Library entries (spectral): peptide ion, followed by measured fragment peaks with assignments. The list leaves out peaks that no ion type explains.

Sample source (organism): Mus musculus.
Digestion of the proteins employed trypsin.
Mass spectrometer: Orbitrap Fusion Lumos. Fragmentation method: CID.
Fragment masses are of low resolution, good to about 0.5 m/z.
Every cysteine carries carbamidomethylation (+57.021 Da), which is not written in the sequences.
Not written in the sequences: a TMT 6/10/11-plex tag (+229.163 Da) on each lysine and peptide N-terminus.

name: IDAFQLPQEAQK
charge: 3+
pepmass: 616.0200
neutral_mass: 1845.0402
msms:
  - [376.26, 39, "y1"]
  - [377.17, 8, "y1 iso1"]
  - [456.23, 7, "y6-18^2+"]
  - [459.44, 18, "b6^2+"]
  - [465.28, 84, "y6^2+"]
  - [501.30, 8, "a3"]
  - [504.35, 51, "y2"]
  - [505.33, 17, "y2 iso1"]
  - [522.02, 26, "y7^2+"]
  - [529.38, 10, "b3"]
  - [562.99, 11, "b8-18^2+"]
  - [575.39, 30, "y3"]
  - [636.62, 43, "b9^2+"]
  - [671.93, 26, "b10^2+"]
  - [676.43, 7, "b4"]
  - [704.47, 11, "y4"]
  - [804.53, 27, "b5"]
  - [805.57, 17, "b5 iso1"]
  - [917.58, 100, "b6"]
  - [918.59, 69, "b6 iso1"]
  - [929.57, 22, "y6"]
Conf.: secure

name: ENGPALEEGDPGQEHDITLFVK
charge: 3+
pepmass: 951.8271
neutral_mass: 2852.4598
msms:
  - [376.30, 5, "y1"]
  - [475.40, 4, "y2"]
  - [622.49, 9, "y3"]
  - [623.51, 3, "y3 iso1"]
  - [698.48, 2, "b5"]
  - [735.56, 6, "y4"]
  - [736.60, 2, "y4 iso1"]
  - [807.25, 100, "y12^2+"]
  - [811.48, 4, "b6"]
  - [836.61, 14, "y5"]
  - [837.66, 6, "y5 iso1"]
  - [940.53, 3, "b7"]
  - [1009.81, 7, "b17^2+"]
  - [1060.31, 3, "b18^2+"]
  - [1064.70, 7, "y7"]
  - [1065.74, 5, "y7 iso1"]
  - [1069.62, 4, "b8"]
  - [1070.71, 2, "b8 iso1"]
  - [1116.81, 3, "b19^2+"]
  - [1126.63, 2, "b9"]
  - [1191.23, 3, "y20^2+"]
  - [1201.79, 5, "y8"]
  - [1202.79, 3, "y8 iso1"]
  - [1224.63, 3, "b10-17"]
  - [1225.79, 2, "b10-17 iso1"]
  - [1241.68, 65, "b10"]
  - [1242.66, 47, "b10 iso1"]
  - [1652.79, 2, "b14"]
  - [1653.83, 2, "b14 iso1"]
Conf.: secure

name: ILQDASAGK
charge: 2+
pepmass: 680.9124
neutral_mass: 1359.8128
msms:
  - [315.32, 15, "a1"]
  - [343.28, 41, "b1"]
  - [376.32, 19, "y1"]
  - [433.26, 37, "y2"]
  - [456.36, 26, "b2"]
  - [504.38, 16, "y3"]
  - [584.38, 22, "b3"]
  - [591.44, 30, "y4"]
  - [644.47, 37, "y5-18"]
  - [662.52, 100, "y5"]
  - [672.06, 97, "p-18^2+"]
  - [699.44, 82, "b4"]
  - [700.39, 14, "b4 iso1"]
  - [770.52, 23, "b5"]
  - [777.52, 46, "y6"]
  - [857.55, 15, "b6"]
  - [887.54, 42, "y7-18"]
  - [905.55, 30, "y7"]
  - [906.62, 12, "y7 iso1"]
  - [928.58, 17, "b7"]
  - [1018.61, 73, "y8"]
  - [1019.58, 14, "y8 iso1"]
Conf.: secure

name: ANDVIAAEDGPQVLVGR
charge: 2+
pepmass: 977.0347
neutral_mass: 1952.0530
msms:
  - [513.34, 5, "b3-17"]
  - [530.34, 56, "b3"]
  - [531.33, 19, "b3 iso1"]
  - [629.38, 19, "b4"]
  - [742.53, 21, "b5"]
  - [813.58, 20, "b6"]
  - [825.58, 100, "y8"]
  - [884.60, 13, "b7"]
  - [940.62, 12, "y9"]
  - [1013.61, 11, "b8"]
  - [1069.70, 7, "y10"]
  - [1111.62, 7, "b9-17"]
  - [1128.67, 71, "b9"]
  - [1140.63, 17, "y11"]
  - [1185.64, 7, "b10"]
  - [1186.69, 7, "b10 iso1"]
  - [1211.69, 18, "y12"]
  - [1324.78, 9, "y13"]
  - [1423.87, 17, "y14"]
Conf.: secure

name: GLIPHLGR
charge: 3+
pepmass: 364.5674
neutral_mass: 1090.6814
msms:
  - [232.12, 16, "y2"]
  - [241.85, 12, "y4^2+"]
  - [290.43, 100, "y5^2+"]
  - [345.25, 48, "y3"]
  - [374.53, 19, "b5^2+"]
  - [400.27, 34, "b2"]
  - [482.32, 21, "y4"]
  - [513.39, 84, "b3"]
  - [579.34, 17, "y5"]
Conf.: secure